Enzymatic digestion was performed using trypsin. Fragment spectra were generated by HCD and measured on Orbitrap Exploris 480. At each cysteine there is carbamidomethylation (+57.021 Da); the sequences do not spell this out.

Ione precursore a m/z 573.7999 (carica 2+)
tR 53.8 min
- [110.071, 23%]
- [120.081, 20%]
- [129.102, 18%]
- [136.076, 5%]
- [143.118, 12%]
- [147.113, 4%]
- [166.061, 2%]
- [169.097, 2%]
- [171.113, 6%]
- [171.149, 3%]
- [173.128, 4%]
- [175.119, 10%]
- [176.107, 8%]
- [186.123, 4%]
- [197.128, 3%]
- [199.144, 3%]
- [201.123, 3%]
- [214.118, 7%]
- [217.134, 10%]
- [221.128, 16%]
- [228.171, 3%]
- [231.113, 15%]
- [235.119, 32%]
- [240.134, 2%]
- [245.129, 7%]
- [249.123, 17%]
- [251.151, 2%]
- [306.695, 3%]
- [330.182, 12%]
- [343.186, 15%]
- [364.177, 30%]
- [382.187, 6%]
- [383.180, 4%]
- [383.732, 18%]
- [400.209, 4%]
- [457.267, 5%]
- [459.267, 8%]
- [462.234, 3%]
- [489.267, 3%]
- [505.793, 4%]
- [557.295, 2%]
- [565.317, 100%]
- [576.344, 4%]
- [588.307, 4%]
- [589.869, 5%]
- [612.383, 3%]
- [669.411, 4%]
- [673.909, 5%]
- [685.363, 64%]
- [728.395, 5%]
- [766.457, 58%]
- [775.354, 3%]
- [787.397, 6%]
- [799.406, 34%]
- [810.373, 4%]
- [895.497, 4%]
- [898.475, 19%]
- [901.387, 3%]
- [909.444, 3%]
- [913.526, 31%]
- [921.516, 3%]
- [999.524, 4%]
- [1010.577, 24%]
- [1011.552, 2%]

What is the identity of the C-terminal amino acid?
Residue: arginine (R).

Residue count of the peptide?
Residues: 10.

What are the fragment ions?
685.363 y6, 799.406 y7, 120.081 F immonium, 898.475 y8, 249.123 b2, 221.128 a2, 343.186 y6²⁺, 231.113 b2-H2O, 330.182 b3-H2O, 175.119 y1, 459.267 y4, 999.524 y9, 588.307 y5, 400.209 y7²⁺, 462.234 b4

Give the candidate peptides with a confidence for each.
FTVNPEGNIR (prob. 0.99)

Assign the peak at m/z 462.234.
That's b4 at m/z 462.234, in other words the first 4 residues (FTVN), charge 1+.